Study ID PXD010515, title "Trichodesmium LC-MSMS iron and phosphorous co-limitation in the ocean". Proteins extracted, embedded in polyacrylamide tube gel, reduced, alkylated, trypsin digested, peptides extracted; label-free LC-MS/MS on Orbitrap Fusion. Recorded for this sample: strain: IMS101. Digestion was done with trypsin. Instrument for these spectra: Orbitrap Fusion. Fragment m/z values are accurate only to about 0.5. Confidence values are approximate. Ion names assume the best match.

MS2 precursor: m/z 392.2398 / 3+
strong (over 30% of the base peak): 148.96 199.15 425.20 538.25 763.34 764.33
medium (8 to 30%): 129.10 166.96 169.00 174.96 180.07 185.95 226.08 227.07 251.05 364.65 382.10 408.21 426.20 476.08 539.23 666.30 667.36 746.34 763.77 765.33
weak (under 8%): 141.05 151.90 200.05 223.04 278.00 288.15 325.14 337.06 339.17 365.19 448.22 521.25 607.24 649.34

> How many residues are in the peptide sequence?
10 residues.

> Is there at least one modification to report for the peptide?
No modifications to list.

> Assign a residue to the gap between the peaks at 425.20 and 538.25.
Delta = 113.05; match: leucine or isoleucine (L/I) (residue mass 113.08).

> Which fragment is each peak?
* 174.96 = y1
* 199.15 = a2
* 223.04 = y5³⁺
* 288.15 = y2
* 382.10 = y6²⁺
* 408.21 = y3-NH3
* 425.20 = y3
* 426.20 = y3 isotope
* 521.25 = y4-NH3
* 538.25 = y4
* 649.34 = y5-NH3
* 666.30 = y5
* 746.34 = y6-NH3
* 763.34 = y6

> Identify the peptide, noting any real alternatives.
LIGQPQLHLR
Est. probability: 99%

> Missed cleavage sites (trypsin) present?
The peptide contains none.

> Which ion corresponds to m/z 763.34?
The peak at m/z 763.34 is the ion y6, which here means the last 6 residues (PQLHLR), charge 1+.